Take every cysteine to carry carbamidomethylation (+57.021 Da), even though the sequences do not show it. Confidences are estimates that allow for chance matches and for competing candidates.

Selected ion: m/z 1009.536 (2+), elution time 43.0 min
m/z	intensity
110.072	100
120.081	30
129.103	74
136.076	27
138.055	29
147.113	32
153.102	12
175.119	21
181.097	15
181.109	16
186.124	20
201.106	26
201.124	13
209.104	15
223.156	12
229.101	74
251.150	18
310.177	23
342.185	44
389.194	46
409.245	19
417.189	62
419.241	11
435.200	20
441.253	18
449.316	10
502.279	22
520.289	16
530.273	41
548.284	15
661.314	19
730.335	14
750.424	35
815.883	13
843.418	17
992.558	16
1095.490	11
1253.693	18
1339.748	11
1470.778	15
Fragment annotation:
147.113 y1 +K
310.177 y2 +Y
409.245 y3 +V
750.424 y6 +PMI
992.558 y9 +GGK
1339.748 y12 +SLF
1470.778 y13 +M
435.200 b4
548.284 b5 +L
129.103 y1-H2O
417.189 b4-H2O
530.273 b5-H2O
661.314 b6-H2O
520.289 a5
181.109 internal AH-CO
186.124 internal GK
201.106 internal PM-CO
201.124 internal SL
209.104 internal AH
223.156 internal HL-CO
229.101 internal PM
251.150 internal HL
342.185 internal PMI
419.241 internal PAHL
441.253 internal PMIV
110.072 imm(H)
120.081 imm(F)
136.076 imm(Y)
First choice: EPAHLMSLFGGKPMIVYK (confidence 0.90)
Modified residues: none; Molecular formula: C94H148N22O23S2; Share of listed intensity explained: 78%; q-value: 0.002; Source protein: Gelsolin (GSN, Q28372); Protein positions: 480-497; Measured neutral mass: 2017.057 Da

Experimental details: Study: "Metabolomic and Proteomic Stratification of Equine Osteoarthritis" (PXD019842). The sample under study is from Equus caballus. Conditions of this sample: material: synovial fluid; extract: native (no depletion). The sample was digested using trypsin. Which instrument? Q Exactive.